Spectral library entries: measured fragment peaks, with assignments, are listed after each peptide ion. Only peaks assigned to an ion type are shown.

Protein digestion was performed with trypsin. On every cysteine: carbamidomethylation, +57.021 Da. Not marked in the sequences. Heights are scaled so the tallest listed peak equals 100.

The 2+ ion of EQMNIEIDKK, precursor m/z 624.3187
• [101.071,8] <immonium Q>
• [102.055,10] <a1>
• [104.053,32] <immonium M>
• [129.102,92] <y1-H2O>
• [130.086,32] <y1-NH3>
• [147.113,50] <y1>
• [200.139,20] <int(NI-CO)>
• [228.134,10] <int(NI)>
• [240.098,100] <b2-H2O>
• [241.081,10] <b2-NH3>
• [244.129,26] <int(DK)>
• [246.090,30] <int(MN)>
• [257.196,11] <y2-H2O>
• [258.108,52] <b2>
• [275.208,71] <y2>
• [357.176,20] <int(NIE)>
• [371.137,11] <b3-H2O>
• [390.235,11] <y3>
• [485.180,12] <b4-H2O>
• [488.216,10] <int(MNIE)>
• [495.766,9] <y8++>
• [503.318,36] <y4>
• [598.265,22] <b5-H2O>
• [614.347,21] <y5-H2O>
• [615.312,25] <precursor-H2O++>
• [632.361,67] <y5>
• [745.443,36] <y6>
• [859.486,67] <y7>
• [973.496,10] <y8-NH3>
• [990.527,79] <y8>
Chance of being right: 0.99

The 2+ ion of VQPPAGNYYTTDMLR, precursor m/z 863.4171
• [175.118,2] <y1>
• [211.107,3] <b2-NH3>
• [228.134,7] <b2>
• [266.149,2] <int(PPA)>
• [419.242,6] <y3>
• [692.816,1] <y12-NH3++>
• [701.325,11] <y12++>
• [736.363,2] <y6>
• [740.847,2] <y13-H2O++>
• [741.340,2] <y13-NH3++>
• [749.851,100] <y13++>
• [899.426,5] <y7>
• [1062.491,3] <y8>
• [1233.555,4] <y10>
• [1304.585,4] <y11>
• [1401.644,7] <y12>
• [1498.693,12] <y13>
Chance of being right: 0.99

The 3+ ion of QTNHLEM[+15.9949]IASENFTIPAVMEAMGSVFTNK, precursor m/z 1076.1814
• [120.081,17] <immonium F>
• [129.102,5] <y1-H2O>
• [141.102,7] <int(PA-CO)>
• [147.113,4] <y1>
• [169.097,34] <int(PA)>
• [217.081,7] <int(SE)>
• [244.092,5] <int(EN)>
• [261.155,7] <y2>
• [268.165,25] <int(PAV)>
• [331.124,9] <int(SEN)>
• [362.202,19] <y3>
• [492.234,22] <b8++>
• [509.271,22] <y4>
• [527.752,21] <b9++>
• [528.249,22] <int(PAVME)>
• [571.263,5] <b10++>
• [599.283,15] <int(PAVMEA)>
• [626.782,14] <b11-H2O++>
• [684.302,5] <b12-NH3++>
• [692.808,7] <b12++>
• [695.369,7] <y6>
• [723.337,5] <b6>
• [741.356,19] <y14++>
• [741.857,20] <y14++ M+1>
• [752.390,29] <y7>
• [757.831,5] <b13-NH3++>
• [766.344,16] <b13++>
• [807.864,25] <b14-H2O++>
• [870.376,14] <b7>
• [883.432,15] <y8>
• [954.465,15] <y9>
• [983.456,20] <b8>
• [1037.472,16] <b9-NH3>
• [1054.494,26] <b9>
• [1083.511,16] <y10>
• [1124.505,7] <b10-NH3>
• [1214.551,24] <y11>
• [1270.567,5] <b11>
• [1313.626,6] <y12>
• [1464.680,7] <y14-NH3>
• [1481.708,100] <y14>
• [1594.795,5] <y15>
Chance of being right: 0.99